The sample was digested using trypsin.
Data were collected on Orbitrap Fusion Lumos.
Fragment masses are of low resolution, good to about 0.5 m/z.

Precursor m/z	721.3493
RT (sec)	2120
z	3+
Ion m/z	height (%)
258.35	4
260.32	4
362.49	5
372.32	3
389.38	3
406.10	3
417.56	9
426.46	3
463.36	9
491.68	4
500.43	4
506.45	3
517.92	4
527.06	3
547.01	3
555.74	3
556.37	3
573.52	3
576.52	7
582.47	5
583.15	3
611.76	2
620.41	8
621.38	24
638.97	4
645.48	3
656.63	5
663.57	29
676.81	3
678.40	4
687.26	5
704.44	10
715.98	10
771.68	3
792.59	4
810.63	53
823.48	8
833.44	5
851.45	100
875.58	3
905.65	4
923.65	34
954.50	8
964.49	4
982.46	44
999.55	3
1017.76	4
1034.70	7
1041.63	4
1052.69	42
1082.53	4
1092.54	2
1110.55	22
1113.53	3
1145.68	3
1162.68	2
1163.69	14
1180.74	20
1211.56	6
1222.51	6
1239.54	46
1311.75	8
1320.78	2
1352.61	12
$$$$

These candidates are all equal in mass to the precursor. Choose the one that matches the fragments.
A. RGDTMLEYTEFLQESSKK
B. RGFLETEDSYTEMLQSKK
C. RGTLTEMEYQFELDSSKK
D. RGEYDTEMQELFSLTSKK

Best fit: D
Matched fragment ions of the b and y series: 2 for A, 6 for B, 3 for C and 25 for D.

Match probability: 99%
Matched peaks: y2-NH3+ 258.35, b7++ 426.46, y4+ 463.36, b4+ 506.45, y9-H2O++ 517.92, y9++ 527.06, b9++ 555.74, y5+ 576.52, b10++ 620.41, b5+ 621.38, y6-H2O+ 645.48, y11++ 656.63, y6+ 663.57, b11++ 676.81, b6-H2O+ 704.44, y13++ 771.68, y7-H2O+ 792.59, y7+ 810.63, a7+ 823.48, b7-H2O+ 833.44, b7+ 851.45, y8-H2O+ 905.65, y8+ 923.65, a8+ 954.50, b8-H2O+ 964.49, b8+ 982.46, y9-H2O+ 1034.70, y9+ 1052.69, b9-H2O+ 1092.54, b9+ 1110.55, y10-H2O+ 1162.68, y10-NH3+ 1163.69, y10+ 1180.74, b10-NH3+ 1222.51, b10+ 1239.54, y11+ 1311.75, b11+ 1352.61